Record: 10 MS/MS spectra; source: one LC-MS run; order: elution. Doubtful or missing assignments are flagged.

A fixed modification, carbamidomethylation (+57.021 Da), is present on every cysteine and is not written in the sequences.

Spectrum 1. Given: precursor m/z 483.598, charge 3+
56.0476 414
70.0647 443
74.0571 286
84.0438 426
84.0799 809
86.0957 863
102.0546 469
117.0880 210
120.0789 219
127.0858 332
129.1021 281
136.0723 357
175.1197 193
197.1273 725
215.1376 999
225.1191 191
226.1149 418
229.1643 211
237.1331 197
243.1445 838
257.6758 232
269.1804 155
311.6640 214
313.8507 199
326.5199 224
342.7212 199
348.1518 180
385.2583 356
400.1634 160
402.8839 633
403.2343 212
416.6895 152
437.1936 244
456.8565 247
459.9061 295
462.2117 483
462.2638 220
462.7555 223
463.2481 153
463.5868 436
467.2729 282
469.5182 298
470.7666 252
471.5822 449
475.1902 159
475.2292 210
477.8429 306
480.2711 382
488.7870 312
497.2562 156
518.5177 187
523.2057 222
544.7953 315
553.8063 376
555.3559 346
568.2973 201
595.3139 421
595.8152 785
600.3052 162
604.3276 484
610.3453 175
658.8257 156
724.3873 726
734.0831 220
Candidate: no confident match

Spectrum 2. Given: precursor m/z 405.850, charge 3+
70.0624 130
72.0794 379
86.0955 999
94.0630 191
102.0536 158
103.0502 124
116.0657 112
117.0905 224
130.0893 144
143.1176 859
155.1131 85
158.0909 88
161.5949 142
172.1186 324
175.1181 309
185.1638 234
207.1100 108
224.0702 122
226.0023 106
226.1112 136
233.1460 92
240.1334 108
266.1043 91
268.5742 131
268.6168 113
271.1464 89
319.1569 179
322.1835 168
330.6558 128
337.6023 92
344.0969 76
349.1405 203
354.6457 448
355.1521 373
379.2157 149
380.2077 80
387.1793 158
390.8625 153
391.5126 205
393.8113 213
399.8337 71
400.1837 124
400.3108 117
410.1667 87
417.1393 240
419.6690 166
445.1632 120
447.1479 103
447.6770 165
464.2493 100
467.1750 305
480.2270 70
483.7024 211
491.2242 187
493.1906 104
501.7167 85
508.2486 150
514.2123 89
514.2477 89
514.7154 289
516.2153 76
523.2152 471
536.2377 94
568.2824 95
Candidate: GILVDGDEGFR + a calcium ion in place of two protons (+37.947 Da) (site open) - 0.90
Fragment matches: imm V 72.0794 | imm L/I 86.0955 | imm E 102.0536 | a2 143.1176 | y1-NH3 158.0909 | y2^2 161.5949 | y1 175.1181 | y2 322.1835 | y7^2 417.1393 | y4-NH3 491.2242 | y4 508.2486 | y9-H2O^2 514.2123 | y9^2 523.2152 | b5 536.2377

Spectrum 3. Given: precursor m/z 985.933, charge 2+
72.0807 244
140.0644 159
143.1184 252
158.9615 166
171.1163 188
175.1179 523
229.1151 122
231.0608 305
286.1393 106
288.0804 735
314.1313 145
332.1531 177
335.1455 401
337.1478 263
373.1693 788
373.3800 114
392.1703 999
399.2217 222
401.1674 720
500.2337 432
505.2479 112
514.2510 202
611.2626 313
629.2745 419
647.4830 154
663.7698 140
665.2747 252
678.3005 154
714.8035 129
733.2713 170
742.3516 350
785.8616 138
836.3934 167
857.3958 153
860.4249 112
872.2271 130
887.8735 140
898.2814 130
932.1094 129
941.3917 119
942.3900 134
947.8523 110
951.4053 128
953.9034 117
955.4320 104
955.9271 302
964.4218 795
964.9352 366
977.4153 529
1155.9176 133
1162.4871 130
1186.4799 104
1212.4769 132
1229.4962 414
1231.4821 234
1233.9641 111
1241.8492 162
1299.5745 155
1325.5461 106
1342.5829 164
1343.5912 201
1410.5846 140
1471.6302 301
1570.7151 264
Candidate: DDGIVEIDYDK(carb)CIGCR - 0.90
Fragment matches: imm V 72.0807 | y1 175.1179 | int. VE 229.1151 | b2 231.0608 | int. DGI 286.1393 | b3 288.0804 | y2 335.1455 | a4 373.1693 | y3 392.1703 | int. GIVE 399.2217 | b4 401.1674 | b5 500.2337 | y4 505.2479 | b6-H2O 611.2626 | b6 629.2745 | y5 665.2747 | b7 742.3516 | y12^2 785.8616 | y6 836.3934 | b8 857.3958 | y7 951.4053 | parent-NH3^2 977.4153 | y9-NH3 1212.4769 | y9 1229.4962 | y10-NH3 1325.5461 | y10 1342.5829 | y10 13C 1343.5912 | y11 1471.6302 | y12 1570.7151

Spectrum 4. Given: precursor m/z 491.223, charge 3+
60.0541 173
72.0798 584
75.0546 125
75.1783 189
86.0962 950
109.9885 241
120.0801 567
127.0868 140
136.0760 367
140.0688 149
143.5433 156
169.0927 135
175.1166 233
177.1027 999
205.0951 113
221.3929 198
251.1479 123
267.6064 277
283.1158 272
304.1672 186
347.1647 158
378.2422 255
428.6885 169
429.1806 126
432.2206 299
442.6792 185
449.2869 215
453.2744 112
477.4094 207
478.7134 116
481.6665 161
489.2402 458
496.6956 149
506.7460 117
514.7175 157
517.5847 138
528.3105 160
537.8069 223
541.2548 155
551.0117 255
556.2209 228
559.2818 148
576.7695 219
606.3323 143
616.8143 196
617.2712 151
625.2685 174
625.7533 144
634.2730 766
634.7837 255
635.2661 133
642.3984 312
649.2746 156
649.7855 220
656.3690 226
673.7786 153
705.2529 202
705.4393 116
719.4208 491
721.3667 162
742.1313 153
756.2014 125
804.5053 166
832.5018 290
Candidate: unidentified

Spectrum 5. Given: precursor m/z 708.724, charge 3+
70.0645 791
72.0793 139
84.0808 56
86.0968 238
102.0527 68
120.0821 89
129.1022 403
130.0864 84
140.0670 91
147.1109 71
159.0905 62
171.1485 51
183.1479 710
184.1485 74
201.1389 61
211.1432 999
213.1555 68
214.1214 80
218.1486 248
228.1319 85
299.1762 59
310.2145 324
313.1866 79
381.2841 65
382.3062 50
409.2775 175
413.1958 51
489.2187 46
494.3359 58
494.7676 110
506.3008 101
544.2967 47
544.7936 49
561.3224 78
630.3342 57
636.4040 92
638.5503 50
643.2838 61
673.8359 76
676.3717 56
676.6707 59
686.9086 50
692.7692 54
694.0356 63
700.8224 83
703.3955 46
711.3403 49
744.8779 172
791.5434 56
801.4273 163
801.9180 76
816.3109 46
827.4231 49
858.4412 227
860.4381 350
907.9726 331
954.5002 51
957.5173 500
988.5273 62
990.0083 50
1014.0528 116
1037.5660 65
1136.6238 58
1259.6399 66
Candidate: PLVVNLAASGDVKPSDITEAK - 0.99
Fragment matches: imm P 70.0645 | imm V 72.0793 | imm K-NH3 84.0808 | imm L/I 86.0968 | y1-H2O 129.1022 | y1-NH3 130.0864 | y1 147.1109 | a2 183.1479 | b2 211.1432 | y2 218.1486 | int. NL 228.1319 | b3 310.2145 | int. VVN 313.1866 | a4 381.2841 | b4 409.2775 | y9^2 494.7676 | b5-NH3 506.3008 | y10^2 544.2967 | y10^2 13C 544.7936 | y5 561.3224 | y12^2 630.3342 | b6 636.4040 | y13^2 673.8359 | y20^3 676.3717 | y15^2 744.8779 | y16^2 801.4273 | y17^2 858.4412 | y8 860.4381 | y18^2 907.9726 | y19^2 957.5173 | y9 988.5273 | y20^2 1014.0528 | b11 1037.5660 | b12 1136.6238 | y12 1259.6399

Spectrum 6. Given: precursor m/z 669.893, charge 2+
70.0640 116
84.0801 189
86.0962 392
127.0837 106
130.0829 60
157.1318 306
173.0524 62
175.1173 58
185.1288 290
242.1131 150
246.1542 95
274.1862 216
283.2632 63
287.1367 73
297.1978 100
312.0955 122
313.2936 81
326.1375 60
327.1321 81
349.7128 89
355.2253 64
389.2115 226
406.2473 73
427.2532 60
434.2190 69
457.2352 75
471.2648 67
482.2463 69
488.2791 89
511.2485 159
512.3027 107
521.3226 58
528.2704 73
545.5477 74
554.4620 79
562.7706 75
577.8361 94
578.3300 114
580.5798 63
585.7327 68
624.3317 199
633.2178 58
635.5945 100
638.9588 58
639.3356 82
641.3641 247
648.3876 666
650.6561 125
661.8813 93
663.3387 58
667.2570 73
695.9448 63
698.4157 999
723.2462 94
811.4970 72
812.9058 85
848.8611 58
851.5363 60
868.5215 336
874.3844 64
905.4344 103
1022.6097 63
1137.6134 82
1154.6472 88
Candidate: AIDK(carb)GLPLVDVR - 0.90
Fragment matches: imm P 70.0640 | imm L/I 86.0962 | a2 157.1318 | y1 175.1173 | b2 185.1288 | y2 274.1862 | y6^2 349.7128 | y3 389.2115 | int. LVDV 427.2532 | int. IDK(carb)G 457.2352 | y4 488.2791 | b5-NH3 511.2485 | b5 528.2704 | y10^2 577.8361 | b6-NH3 624.3317 | b6 641.3641 | y6 698.4157 | y7 811.4970 | y8 868.5215 | y9-NH3 1022.6097 | y10-NH3 1137.6134 | y10 1154.6472

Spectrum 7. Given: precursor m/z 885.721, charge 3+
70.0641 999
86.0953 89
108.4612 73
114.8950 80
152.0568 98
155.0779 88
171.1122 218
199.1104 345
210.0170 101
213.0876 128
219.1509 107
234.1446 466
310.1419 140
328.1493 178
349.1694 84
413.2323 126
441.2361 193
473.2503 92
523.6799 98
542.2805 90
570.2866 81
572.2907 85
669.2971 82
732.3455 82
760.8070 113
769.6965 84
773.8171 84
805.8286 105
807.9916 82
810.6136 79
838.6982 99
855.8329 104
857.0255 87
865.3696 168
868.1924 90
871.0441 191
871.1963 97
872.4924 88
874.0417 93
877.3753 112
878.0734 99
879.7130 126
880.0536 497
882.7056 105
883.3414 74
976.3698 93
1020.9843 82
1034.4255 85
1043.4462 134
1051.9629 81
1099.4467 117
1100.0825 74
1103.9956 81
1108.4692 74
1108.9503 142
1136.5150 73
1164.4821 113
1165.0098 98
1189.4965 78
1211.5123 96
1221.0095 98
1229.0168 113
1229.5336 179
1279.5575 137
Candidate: PTELETVQFSFSDVTGHEYTDSK, carrying a calcium ion in place of two protons (+37.947 Da) at an undetermined site - 0.40
Fragment matches: imm P 70.0641 | imm L/I 86.0953 | a2 171.1122 | b2 199.1104 | y2 234.1446 | b3-H2O 310.1419 | b3 328.1493 | y3 349.1694 | b4 441.2361 | a5 542.2805 | b5 570.2866 | y14^2 805.8286 | parent-H2O^3 879.7130 | parent-NH3^3 880.0536 | y18-H2O^2 1034.4255 | y18^2 1043.4462 | y19-NH3^2 1099.4467 | y10 1136.5150 | y20^2 1164.4821 | b21^2 1211.5123 | y21^2 1229.0168 | y22^2 1279.5575

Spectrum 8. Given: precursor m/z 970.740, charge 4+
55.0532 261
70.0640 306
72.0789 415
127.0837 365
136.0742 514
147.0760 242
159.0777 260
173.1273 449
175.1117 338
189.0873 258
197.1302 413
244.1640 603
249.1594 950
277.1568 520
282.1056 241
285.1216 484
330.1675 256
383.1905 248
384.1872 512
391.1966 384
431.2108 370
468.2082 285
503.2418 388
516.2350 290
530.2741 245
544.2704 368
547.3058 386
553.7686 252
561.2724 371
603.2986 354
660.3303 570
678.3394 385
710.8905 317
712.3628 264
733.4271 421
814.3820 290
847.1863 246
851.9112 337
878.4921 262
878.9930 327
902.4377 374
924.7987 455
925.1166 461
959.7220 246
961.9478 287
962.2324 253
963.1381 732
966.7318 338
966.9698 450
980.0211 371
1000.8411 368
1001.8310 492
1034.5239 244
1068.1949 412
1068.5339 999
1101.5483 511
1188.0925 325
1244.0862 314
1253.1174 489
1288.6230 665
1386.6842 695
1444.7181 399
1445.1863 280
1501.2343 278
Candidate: YINSTVTTLDPVAMTDEASN(deam)HVVTNIHQALVHYPK - 0.70
Fragment matches: imm P 70.0640 | imm V 72.0789 | imm Y 136.0742 | y2 244.1640 | a2 249.1594 | b2 277.1568 | int. TLD 330.1675 | int. DPVA 383.1905 | b3 391.1966 | int. TTLD 431.2108 | b5-H2O 561.2724 | b6-H2O 660.3303 | b6 678.3394 | y12^2 710.8905 | y15^2 878.4921 | y15^2 13C 878.9930 | y25^3 924.7987 | y26^3 963.1381 | y27^3 1000.8411 | y28^3 1034.5239 | y29^3 1068.1949 | y29^3 13C 1068.5339 | y22-H2O^2 1244.0862 | y22^2 1253.1174 | y23^2 1288.6230 | y25^2 1386.6842

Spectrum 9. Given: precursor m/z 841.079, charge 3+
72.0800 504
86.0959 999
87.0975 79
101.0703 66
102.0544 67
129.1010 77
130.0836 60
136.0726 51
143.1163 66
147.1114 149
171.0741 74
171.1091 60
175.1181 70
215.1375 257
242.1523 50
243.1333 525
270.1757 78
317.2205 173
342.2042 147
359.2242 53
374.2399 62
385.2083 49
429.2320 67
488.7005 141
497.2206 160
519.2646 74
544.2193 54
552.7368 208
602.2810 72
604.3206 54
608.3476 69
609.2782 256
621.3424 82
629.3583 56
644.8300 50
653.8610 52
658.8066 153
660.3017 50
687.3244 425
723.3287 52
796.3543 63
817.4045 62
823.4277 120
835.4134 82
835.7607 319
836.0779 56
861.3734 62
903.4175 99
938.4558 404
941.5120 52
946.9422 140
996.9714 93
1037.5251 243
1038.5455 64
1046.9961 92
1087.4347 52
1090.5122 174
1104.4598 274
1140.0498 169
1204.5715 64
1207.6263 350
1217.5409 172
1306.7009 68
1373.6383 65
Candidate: LEVSTVSTLFVNNDYGQQLSER plus a sodium ion in place of a proton (+21.982 Da), site not determined - 0.40
Fragment matches: imm V 72.0800 | imm L/I 86.0959 | imm Q 101.0703 | imm E 102.0544 | y1 175.1181 | a2 215.1375 | b2 243.1333 | b3 342.2042 | b4 429.2320 | b6 629.3583 | y13^2 796.3543 | y7 817.4045 | parent-NH3^3 835.4134 | y15^2 903.4175 | y16^2 946.9422 | y18^2 1046.9961 | y19^2 1090.5122 | y20^2 1140.0498 | y21^2 1204.5715

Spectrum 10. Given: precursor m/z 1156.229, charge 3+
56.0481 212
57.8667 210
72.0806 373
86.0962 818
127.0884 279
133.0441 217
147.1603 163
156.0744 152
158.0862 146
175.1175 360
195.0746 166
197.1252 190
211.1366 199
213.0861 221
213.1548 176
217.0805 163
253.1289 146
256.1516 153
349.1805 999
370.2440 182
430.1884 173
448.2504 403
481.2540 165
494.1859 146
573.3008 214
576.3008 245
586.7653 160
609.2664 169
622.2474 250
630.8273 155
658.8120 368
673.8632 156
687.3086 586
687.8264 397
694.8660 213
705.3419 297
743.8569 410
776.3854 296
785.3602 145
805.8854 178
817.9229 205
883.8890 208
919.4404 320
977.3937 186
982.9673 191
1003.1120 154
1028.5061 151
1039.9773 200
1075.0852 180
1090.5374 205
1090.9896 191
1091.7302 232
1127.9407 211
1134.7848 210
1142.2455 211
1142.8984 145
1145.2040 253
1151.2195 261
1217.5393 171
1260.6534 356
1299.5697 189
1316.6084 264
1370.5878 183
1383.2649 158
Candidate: NPIGDYSNDQLVGLVDSQYQGLK(carb)DVEQVSSR - 0.40
Fragment matches: imm V 72.0806 | imm L/I 86.0962 | y1 175.1175 | b2-NH3 195.0746 | y3 349.1805 | int. VDSQ 430.1884 | y4 448.2504 | int. DSQY 494.1859 | y5 576.3008 | y11^2 630.8273 | y12^2 694.8660 | y6 705.3419 | y13^2 776.3854 | y8 919.4404 | y9 1090.5374 | b11 1217.5393 | y11 1260.6534 | b12-NH3 1299.5697 | b12 1316.6084

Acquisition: Species: Haloferax mediterranei ATCC 33500. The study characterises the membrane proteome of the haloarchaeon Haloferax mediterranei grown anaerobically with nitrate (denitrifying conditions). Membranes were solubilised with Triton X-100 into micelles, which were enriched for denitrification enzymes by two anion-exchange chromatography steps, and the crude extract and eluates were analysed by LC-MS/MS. The sample: strain: R-4 (ATCC 33500); material: membrane fraction (detergent micelles); genotype: wild type; treatment: anaerobic with 50 mM nitrate (denitrifying); time: 6 days anaerobic incubation; medium: 20% salt water with 0.5% yeast extract; extract: Triton X-100 solubilised membrane proteins; method: reversed-phase peptide LC, positive ESI QTOF, Auto MS/MS. The enzyme used for digestion was trypsin. Which fragmentation method? CID.